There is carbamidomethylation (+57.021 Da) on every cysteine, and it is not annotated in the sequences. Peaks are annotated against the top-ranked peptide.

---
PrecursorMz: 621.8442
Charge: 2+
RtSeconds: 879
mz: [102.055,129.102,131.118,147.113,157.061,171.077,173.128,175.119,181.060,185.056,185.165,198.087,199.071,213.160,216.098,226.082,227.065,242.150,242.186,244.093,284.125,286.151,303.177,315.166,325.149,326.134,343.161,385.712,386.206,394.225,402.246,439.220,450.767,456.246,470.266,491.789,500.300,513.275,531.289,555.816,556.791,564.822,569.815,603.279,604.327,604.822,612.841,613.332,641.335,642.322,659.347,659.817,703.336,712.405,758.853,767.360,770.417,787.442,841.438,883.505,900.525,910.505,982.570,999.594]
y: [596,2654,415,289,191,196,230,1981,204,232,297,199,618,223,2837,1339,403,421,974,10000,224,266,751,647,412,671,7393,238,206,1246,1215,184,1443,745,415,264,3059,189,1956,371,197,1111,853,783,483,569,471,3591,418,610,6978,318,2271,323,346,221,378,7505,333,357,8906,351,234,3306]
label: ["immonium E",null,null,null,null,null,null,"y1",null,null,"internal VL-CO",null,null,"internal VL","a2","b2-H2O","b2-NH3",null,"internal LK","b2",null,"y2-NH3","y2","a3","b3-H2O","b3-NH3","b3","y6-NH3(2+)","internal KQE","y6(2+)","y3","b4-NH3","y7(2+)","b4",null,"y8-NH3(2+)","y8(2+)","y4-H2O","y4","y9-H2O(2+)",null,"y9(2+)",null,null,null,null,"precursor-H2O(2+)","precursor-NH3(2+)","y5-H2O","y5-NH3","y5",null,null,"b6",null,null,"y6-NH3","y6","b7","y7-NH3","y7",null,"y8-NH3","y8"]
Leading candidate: NEVLKQEVQR
Probability correct: 99%
PTMs: none
Chemical formula: C52H91N17O18
Monoisotopic mass: 1241.6728 Da
Bonds covered: 9 of 9
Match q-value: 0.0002
Source protein: Sedoheptulokinase (Shpk, Q9D5J6)
Protein positions: 435-444
Precursor neutral mass: 1241.674 Da

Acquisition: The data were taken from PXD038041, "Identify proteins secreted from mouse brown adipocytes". The specimen is from Mus musculus. Sample details: strain: immortalized brown preadipocytes; material: conditioned medium of differentiated brown adipocytes; medium: serum-free medium, 24 h; extract: 3-kDa concentrated secreted proteins, in-gel tryptic digest. Cleaved with trypsin. Data were collected on Q Exactive.